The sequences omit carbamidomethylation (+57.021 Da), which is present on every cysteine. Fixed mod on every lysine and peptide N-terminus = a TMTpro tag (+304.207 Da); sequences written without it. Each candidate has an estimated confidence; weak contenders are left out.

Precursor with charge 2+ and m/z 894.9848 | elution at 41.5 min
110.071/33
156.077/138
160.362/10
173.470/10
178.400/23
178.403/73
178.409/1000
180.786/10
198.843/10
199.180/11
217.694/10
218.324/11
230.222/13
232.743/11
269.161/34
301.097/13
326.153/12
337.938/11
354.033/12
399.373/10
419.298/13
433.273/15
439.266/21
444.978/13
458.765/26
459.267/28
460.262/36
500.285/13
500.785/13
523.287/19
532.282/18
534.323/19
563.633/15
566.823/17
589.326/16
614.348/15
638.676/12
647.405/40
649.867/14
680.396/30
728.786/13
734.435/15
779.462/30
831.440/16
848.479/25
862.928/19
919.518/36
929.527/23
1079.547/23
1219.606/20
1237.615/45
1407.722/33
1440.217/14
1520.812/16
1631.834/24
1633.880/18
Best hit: QTISNACGTIGLIH - 0.99
Modifications: only the fixed ones
Molecular formula: C70[13C]7H130N20[15N]2O24S
Calculated mass: 1787.9525 Da
Share of listed intensity explained: 24%
Protein's organism: Homo sapiens
Observed mass: 1787.955 Da
Peptide ends: one end was not made by the enzyme
Order not shown by the fragments: G8-T9
Fragment matches: {"y1": 156.077, "b9": 1237.615, "b3": 647.405, "b6": 919.518, "y2": 269.161, "b11": 1407.722, "H immonium": 110.071, "b5": 848.479, "b7": 1079.547, "y4": 439.266, "b9-18": 1219.606, "b2": 534.323, "b13": 1633.880, "b12": 1520.812, "b1": 433.273, "b4": 734.435}

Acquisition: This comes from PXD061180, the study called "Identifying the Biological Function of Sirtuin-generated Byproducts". Source organism: Homo sapiens. Conditions of this sample: strain: HCT116; material: cell lysate; extract: soluble fraction after 48-58 °C heat gradient; multiplexed treatments: water control, O-acetyl-ADP-ribose, ADP-ribose, nicotinamide, NAD, AMP (1 mM each). Protein cleavage by trypsin. These are HCD spectra acquired on Orbitrap Fusion Lumos.